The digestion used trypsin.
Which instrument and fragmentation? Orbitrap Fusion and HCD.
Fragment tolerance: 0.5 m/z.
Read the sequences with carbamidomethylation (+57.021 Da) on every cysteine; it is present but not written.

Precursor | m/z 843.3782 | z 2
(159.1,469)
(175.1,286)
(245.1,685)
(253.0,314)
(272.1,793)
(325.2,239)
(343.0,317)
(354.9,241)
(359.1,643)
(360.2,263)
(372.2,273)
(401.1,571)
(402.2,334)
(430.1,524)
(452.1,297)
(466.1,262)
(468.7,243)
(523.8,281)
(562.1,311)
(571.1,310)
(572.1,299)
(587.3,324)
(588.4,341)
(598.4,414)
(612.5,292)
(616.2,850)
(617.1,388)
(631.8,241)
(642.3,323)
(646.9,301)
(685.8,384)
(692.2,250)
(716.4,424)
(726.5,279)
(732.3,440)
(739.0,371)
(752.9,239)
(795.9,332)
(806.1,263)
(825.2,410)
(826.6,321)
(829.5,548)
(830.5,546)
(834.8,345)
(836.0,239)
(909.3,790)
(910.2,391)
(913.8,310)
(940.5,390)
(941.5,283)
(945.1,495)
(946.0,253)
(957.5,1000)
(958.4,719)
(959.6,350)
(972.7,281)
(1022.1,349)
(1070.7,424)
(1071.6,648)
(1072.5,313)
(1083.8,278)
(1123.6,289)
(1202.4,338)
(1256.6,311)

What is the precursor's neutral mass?
1684.742 Da, i.e. (m/z − 1.00728) × 2.

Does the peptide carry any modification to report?
No modification to report.

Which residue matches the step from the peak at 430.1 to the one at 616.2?
With a residue mass of 186.1, tryptophan (W) matches the gap of 186.1.

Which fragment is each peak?
175.1 is y(1) +R, 272.1 is y(2) +P, 401.1 is y(3) +E, 587.3 is y(5) +AD, 829.5 is y(7) +NQ, 957.5 is y(8) +Q, 1256.6 is y(10) +WI, 245.1 is b(2) +DE, 359.1 is b(3) +N, 430.1 is b(4) +A, 616.2 is b(5) +W, 159.1 is imm(W), 617.1 is b(5) isotope, 958.4 is y(8) isotope

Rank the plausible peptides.
DENAWIQNQADEPR, confident

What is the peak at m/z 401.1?
The peak at m/z 401.1 comes from y(3), that is, the last 3 residues (EPR), charge 1+.

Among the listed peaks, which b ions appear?
b2, b3, b4 and b5.

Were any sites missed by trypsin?
No site was missed.